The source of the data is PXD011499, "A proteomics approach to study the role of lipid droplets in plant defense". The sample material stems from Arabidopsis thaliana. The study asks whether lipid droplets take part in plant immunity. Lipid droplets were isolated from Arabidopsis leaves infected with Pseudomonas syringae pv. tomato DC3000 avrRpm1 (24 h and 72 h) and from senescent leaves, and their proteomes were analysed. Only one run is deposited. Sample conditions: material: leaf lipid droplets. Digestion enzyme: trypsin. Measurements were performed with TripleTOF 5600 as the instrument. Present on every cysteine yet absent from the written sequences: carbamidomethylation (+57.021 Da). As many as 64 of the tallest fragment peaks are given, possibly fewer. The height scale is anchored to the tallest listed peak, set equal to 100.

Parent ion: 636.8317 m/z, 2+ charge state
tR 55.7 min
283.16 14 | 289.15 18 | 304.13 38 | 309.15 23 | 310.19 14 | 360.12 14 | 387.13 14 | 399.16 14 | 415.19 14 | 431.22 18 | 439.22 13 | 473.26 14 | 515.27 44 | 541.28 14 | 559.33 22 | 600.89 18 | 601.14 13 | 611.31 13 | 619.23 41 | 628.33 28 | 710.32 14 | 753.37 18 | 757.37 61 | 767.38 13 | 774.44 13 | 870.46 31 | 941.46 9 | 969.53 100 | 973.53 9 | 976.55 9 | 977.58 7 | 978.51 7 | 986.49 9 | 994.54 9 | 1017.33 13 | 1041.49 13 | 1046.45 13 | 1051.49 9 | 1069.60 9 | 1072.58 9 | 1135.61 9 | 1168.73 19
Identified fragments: 515.27 = y5, 628.33 = y6 +L, 757.37 = y7 +E, 870.46 = y8 +I, 969.53 = y9 +V, 304.13 = b3 +M(ox)GV, 611.31 = y6-NH3
Call: M(ox)GVVIELPEGGR
Chance of being right: 0.90
PTMs: oxidation on M1
Calculated monoisotopic mass: 1271.6544 Da
Precursor error: -4.3 ppm
Intensity explained: 39%
Bonds covered: 5 of 11
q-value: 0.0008
Precursor neutral mass: 1271.649 Da